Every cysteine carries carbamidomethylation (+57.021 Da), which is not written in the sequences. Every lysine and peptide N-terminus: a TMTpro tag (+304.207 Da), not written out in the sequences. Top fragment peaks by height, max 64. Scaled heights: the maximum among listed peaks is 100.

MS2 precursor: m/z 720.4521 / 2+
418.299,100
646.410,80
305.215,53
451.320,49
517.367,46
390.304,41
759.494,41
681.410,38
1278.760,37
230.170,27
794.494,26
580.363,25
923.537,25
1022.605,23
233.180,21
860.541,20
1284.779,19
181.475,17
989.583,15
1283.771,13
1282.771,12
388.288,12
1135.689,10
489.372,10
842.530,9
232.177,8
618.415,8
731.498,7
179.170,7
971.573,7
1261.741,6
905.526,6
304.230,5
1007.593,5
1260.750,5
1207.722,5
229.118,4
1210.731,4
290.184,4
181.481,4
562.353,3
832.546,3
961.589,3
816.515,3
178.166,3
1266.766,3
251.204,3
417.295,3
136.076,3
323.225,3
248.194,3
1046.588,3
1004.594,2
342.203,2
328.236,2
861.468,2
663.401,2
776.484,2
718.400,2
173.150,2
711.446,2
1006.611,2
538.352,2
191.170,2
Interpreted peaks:
| m/z | ion |
|---|---|
| 229.118 | internal-VE |
| 305.215 | intact tag |
| 342.203 | internal-VEL |
| 390.304 | a1 |
| 418.299 | b1 |
| 451.320 | y1 |
| 489.372 | a2 |
| 517.367 | b2 |
| 562.353 | y2-H2O |
| 580.363 | y2 |
| 618.415 | a3 |
| 646.410 | b3 |
| 663.401 | y3-H2O |
| 681.410 | y3 |
| 711.446 | precursor-H2O^2 |
| 731.498 | a4 |
| 759.494 | b4 |
| 776.484 | y4-H2O |
| 794.494 | y4 |
| 832.546 | a5 |
| 842.530 | b5-H2O |
| 860.541 | b5 |
| 905.526 | y5-H2O |
| 923.537 | y5 |
| 961.589 | a6 |
| 971.573 | b6-H2O |
| 989.583 | b6 |
| 1004.594 | y6-H2O |
| 1022.605 | y6 |
Top candidate: LVELTEK
P(correct): 99%
Formula: C53[13C]14H116N10[15N]4O19 | Calculated mass: 1438.8892 Da | Explained intensity: 72% | Bonds covered: 6 of 6 | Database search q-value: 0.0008 | Protein match: Leucine-rich PPR motif-containing protein, mitochondrial (Lrpprc, Q6PB66) | Location: 941-947 | Measured neutral mass: 1438.890 Da

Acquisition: The study's record names Homo sapiens and Mus musculus. The study tests whether the enzyme PCMT1 forms the C-terminal cyclic imide degron recognised by cereblon (CRBN), and how PCMT1 and CRBN regulate substrates such as GLUL and PPA1. The deposited runs are high-pH fractions of one TMT-multiplexed proteome of hippocampus from wild-type and Crbn knockout mice, with 4 mice per genotype. Sample conditions: run type: fraction series; material: hippocampus; tmt channels: wild type and Crbn knockout mice (4 each); fraction: 10. For digestion, trypsin was used. These are HCD spectra acquired on Orbitrap Eclipse.